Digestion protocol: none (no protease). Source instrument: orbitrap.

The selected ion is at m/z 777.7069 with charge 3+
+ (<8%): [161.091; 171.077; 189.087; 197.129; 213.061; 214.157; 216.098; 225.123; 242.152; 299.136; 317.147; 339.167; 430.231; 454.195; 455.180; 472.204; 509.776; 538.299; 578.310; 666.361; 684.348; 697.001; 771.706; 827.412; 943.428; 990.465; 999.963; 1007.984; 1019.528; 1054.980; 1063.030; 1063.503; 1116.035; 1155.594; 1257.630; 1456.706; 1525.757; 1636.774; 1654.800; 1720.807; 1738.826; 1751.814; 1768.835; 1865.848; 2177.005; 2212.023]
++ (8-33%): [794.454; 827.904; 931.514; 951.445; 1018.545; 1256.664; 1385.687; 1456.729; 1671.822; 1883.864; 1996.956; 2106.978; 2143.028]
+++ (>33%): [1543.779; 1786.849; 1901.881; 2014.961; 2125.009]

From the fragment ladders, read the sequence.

Given a precursor m/z of 777.7069 and a charge of 3+, the neutral mass equals 2330.099 Da.

Beginning at water plus a proton (19.018), read the y ions from the C-terminus:
y? 538.299: +519.281 = an unassigned stretch
y? 666.361: +128.062 = Q
y? 794.454: +128.093 = K
y? 931.514: +137.060 = H
y? 1018.545: +87.031 = S
y? 1155.594: +137.049 = H
y? 1385.687: +230.093 = possibly E + T, or M + V
y? 1456.729: +71.042 = A
y? 1543.779: +87.050 = S
y? 1671.822: +128.043 = Q
y? 1786.849: +115.027 = D
y? 1901.881: +115.032 = D
y? 2014.961: +113.080 = L/I
y? 2143.028: +128.067 = Q
MH+ exceeds the last y ion by 188.08, corresponding to possibly G + M, or S + T

b ladder as read from the N-terminus, with a proton (1.007) as the base:
b2 189.087: +188.080 = possibly G + M, or S + T
b3 317.147: +128.060 = Q
b4 430.231: +113.084 = L/I

So far the sequence reads [188.080]QLDDQSA[230.093]HSHKQ[519.281], with masses in place of the unread parts. Read L as L or I.

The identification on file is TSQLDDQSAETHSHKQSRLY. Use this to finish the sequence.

- TS: calculated 188.080, observed 188.080
- ET: calculated 230.090, observed 230.093
- SRLY: calculated 519.281, observed 519.281
Total: 2330.089 Da calculated, 2330.099 Da from the precursor.

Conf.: very high
Fragment ions:
y(4) 538.299
y(5) 666.361
y(6) 794.454
y(7) 931.514
y(8) 1018.545
y(8) 2+ 509.776
y(9) 1155.594
y(9) 2+ 578.310
y(11) 1385.687
y(12) 1456.729
y(13) 1543.779
y(14) 1671.822
y(15) 1786.849
y(16) 1901.881
y(16) 2+ 951.445
y(17) 2014.961
y(17) 2+ 1007.984
y(18) 2143.028
b(2) 189.087
b(3) 317.147
b(4) 430.231
y(11)-H2O 2+ 684.348
y(13)-H2O 1525.757
y(14)-NH3 1654.800
y(14)-H2O 2+ 827.412
y(14)-NH3 2+ 827.904
y(15)-H2O 1768.835
y(16)-H2O 1883.864
y(17)-H2O 1996.956
y(18)-H2O 2125.009
y(18)-NH3 2+ 1063.503
b(2)-H2O 171.077
b(3)-H2O 299.136
a(2) 161.091
precursor-H2O 3+ 771.706
int. QL-CO 214.157
int. SQ 216.098
int. QL 242.152
int. QLDD 472.204